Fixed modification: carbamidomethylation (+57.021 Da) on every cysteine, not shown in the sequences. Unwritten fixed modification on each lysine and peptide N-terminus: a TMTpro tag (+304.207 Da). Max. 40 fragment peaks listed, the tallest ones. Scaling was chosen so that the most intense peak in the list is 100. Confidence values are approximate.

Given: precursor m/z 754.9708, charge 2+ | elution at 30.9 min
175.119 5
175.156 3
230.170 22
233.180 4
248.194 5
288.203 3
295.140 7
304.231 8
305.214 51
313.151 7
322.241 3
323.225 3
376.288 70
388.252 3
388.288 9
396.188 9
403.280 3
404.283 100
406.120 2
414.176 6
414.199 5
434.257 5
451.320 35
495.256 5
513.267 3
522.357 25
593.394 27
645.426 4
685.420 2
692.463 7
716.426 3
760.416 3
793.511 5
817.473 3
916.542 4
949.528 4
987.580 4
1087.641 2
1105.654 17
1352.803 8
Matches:
- VPSQTVAAK [99%]
PTMs: only the fixed ones
Chemical formula: C55[13C]14H119N13[15N]4O19
Species: Rattus norvegicus
Observed mass: 1507.927 Da
Residues the ladder does not order: P2-Q4
Annotation: 295.140 -> internal-PSQ-H2O, 305.214 -> intact tag, 313.151 -> internal-PSQ, 376.288 -> a1, 388.252 -> y5-H2O++, 404.283 -> b1, 414.199 -> internal-PSQT, 451.320 -> y1, 513.267 -> internal-PSQTV, 522.357 -> y2, 593.394 -> y3, 692.463 -> y4, 716.426 -> b4, 793.511 -> y5, 817.473 -> b5, 916.542 -> b6, 987.580 -> b7, 1087.641 -> y8-H2O, 1105.654 -> y8

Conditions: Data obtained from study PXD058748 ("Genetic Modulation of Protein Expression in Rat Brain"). The sample was prepared from Rattus norvegicus. Sample conditions: material: whole brain. Digestion: trypsin. The spectra come from Orbitrap Fusion, and fragmentation was by HCD.